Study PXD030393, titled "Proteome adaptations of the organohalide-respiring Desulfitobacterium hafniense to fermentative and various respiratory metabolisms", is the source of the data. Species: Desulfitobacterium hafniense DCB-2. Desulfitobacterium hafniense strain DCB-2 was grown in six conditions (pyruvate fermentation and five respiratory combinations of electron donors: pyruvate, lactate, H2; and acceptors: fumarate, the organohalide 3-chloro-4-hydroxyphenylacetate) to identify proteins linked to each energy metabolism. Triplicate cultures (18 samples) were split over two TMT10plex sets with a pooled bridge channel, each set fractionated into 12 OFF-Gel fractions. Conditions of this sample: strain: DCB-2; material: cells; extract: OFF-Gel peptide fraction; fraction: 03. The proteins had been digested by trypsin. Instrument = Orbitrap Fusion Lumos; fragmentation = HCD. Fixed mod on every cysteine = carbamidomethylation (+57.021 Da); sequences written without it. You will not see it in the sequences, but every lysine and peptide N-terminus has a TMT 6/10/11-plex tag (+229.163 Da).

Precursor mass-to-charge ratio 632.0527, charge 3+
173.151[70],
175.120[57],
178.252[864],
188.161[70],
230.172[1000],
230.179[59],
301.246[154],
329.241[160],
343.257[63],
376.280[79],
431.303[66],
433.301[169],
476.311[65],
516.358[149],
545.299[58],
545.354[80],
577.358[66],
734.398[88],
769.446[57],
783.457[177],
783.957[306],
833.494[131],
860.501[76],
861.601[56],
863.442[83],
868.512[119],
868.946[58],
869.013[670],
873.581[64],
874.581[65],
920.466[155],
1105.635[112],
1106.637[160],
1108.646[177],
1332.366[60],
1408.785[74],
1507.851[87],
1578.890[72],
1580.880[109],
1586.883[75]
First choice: VFEEEGLAKGK
Conf.: 99%
Also possible: none found
Calculated mass: 1893.1180 Da; Precursor mass error: +9.6 ppm; Intensity explained: 44%; Backbone bonds with an ion: 8 of 10; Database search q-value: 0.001; Protein match: Citryl-CoA lyase (Dhaf_3086, B8G048); Protein's organism: Desulfitobacterium hafniense; Observed mass: 1893.136 Da
Peak identities: 376.280: y(1) +K, 433.301: y(2) +G, 861.601: y(4) +AK, 431.303: y(4)^2+, 516.358: y(6)^2+ +GL, 783.457: y(10)^2+, 329.241: b(1) +V, 476.311: b(2) +F, 734.398: b(4) +EE, 863.442: b(5) +E, 920.466: b(6) +G, 301.246: a(1), 577.358: a(3), 230.172: cleaved tag, 783.957: y(10)^2+ iso1